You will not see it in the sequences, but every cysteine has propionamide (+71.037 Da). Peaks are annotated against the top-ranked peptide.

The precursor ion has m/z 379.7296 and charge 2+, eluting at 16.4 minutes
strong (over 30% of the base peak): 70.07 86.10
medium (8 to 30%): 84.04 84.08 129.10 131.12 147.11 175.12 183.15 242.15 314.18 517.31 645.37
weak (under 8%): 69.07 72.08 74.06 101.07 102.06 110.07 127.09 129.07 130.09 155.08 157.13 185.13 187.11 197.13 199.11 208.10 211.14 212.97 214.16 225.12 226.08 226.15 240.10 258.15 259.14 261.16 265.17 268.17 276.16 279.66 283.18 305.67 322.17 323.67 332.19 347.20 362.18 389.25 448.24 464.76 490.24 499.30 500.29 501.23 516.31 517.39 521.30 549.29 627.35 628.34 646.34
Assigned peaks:
175.12	y(1) +R
276.16	y(2) +T
389.25	y(3) +I
517.31	y(5) +GA
645.37	y(6) +Q
242.15	b(2) +LQ
259.14	y(2)-NH3
499.30	y(5)-H2O
627.35	y(6)-H2O
628.34	y(6)-NH3
314.18	y(6)-H2O++
225.12	b(2)-NH3
214.16	a(2)
129.07	int(GA)
157.13	int(AI-CO)
185.13	int(AI)
74.06	immonium T
84.04	immonium Q-NH3
86.10	immonium L/I
101.07	immonium Q
Peptide matches:
1. LQGAITR - 95%
Elemental formula: C32H59N11O10
Error: +0.0 ppm
Bonds covered: 5 of 6
From protein: Unconventional myosin-XIX (MYO19, A0AAA9T4M0)

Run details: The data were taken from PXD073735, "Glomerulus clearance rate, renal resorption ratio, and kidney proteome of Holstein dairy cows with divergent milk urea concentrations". Source species: Bos taurus. Experimental condition: strain: German Holstein; material: kidney cortex and medulla; medium: total mixed ration, 15% crude protein. The digestion used trypsin. Instrument: Q Exactive HF.